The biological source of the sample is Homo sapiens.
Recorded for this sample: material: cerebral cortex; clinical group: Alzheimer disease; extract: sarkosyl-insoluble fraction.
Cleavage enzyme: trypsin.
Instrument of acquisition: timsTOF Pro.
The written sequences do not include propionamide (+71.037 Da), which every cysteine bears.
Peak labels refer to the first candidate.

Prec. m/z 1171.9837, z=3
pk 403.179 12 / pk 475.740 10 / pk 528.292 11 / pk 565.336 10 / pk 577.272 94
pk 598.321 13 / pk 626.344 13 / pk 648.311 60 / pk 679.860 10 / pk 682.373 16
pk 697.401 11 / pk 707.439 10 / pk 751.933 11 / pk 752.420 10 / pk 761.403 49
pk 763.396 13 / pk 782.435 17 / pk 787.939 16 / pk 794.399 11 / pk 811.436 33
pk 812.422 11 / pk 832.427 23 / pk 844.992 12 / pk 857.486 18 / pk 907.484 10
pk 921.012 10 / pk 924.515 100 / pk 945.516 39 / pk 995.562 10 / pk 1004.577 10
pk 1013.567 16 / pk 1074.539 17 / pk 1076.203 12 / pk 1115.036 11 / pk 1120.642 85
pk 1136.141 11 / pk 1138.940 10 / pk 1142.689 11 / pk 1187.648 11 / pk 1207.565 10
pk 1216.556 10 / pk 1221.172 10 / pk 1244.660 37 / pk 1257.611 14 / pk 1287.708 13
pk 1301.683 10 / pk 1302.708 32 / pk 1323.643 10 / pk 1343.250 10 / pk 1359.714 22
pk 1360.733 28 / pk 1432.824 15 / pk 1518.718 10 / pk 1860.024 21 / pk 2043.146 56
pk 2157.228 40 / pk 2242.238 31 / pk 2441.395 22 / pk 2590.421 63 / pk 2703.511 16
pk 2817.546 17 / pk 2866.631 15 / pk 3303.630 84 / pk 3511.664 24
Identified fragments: {"577.27": "y4", "648.31": "y5 +A", "761.40": "y6 +L", "832.43": "y7 +A", "945.52": "y8 +L", "1187.65": "y10 +LE", "1244.66": "y11 +G", "1301.68": "y12 +G", "679.86": "y13++ +G", "2590.42": "y26", "2703.51": "y27 +L", "2817.55": "y28 +N", "626.34": "b6", "811.44": "b8 +AN", "924.52": "b9 +L", "1120.64": "b11 +PV", "2043.15": "b21", "2866.63": "b30", "763.40": "y15-NH3++", "1343.25": "y27-H2O++", "794.40": "b8-NH3", "907.48": "b9-NH3"}
Potential peptides: {"AVINDIANLPVPTIAAIDGLALGGGLELALACDIR": "very likely, 90%"}
Precursor error: +0.5 ppm
Explained intensity: 52%
Bond coverage: 15 of 34
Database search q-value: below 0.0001
Source protein: Methylglutaconyl-CoA hydratase, mitochondrial (AUH, Q13825)
Residues: 163-197
Species: Homo sapiens